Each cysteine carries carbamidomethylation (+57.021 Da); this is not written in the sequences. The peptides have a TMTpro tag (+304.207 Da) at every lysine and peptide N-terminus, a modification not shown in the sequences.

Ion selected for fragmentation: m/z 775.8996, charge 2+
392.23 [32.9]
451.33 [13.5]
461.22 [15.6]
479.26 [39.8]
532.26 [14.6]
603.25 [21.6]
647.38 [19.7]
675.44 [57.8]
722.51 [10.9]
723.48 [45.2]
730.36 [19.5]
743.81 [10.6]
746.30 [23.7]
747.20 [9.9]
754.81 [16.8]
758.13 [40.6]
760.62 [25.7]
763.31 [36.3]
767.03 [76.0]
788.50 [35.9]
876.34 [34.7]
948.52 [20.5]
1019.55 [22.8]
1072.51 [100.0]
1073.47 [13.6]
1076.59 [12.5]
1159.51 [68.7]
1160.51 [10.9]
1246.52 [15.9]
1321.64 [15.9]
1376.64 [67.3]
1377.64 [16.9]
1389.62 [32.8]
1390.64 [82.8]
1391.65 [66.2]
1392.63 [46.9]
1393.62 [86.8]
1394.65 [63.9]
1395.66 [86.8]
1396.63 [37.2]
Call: SSPVICAGGQDR, 0.99
Theoretical neutral mass: 1549.7843 Da
Error: +0.2 ppm
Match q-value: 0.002
Taxon: Homo sapiens
Cleavage: one end was not made by the enzyme
What each peak is:
- 532.26: y5
- 603.25: y6
- 763.31: y7
- 876.34: y8
- 1072.51: y10
- 1159.51: y11
- 392.23: b1
- 479.26: b2
- 675.44: b4
- 788.50: b5
- 948.52: b6
- 1019.55: b7
- 1076.59: b8
- 1376.64: b11
- 746.30: y7-NH3
- 461.22: b2-H2O
- 451.33: a2
- 647.38: a4
- 760.62: a5
- 767.03: prec-H2O^2
- 747.20: y7-NH3 M+1
- 1073.47: y10 M+1
- 1160.51: y11 M+1
- 1377.64: b11 M+1

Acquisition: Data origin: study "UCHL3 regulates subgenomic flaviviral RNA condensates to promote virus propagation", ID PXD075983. This one is from Homo sapiens. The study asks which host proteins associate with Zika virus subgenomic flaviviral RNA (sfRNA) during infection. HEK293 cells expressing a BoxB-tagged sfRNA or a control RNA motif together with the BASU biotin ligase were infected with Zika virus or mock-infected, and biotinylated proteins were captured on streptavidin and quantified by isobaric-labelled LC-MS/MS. The sample: strain: HEK293; material: streptavidin pulldown of cell lysate; extract: biotinylated proteins (BASU proximity labelling, streptavidin enrichment); mixed conditions: ZIKV sfRNA-BoxB or control RNA motif, Zika virus or mock infection. The proteins had been digested by trypsin. Instrument = Q Exactive HF; fragmentation = CID. MS2 resolution: low (0.5 m/z tolerance).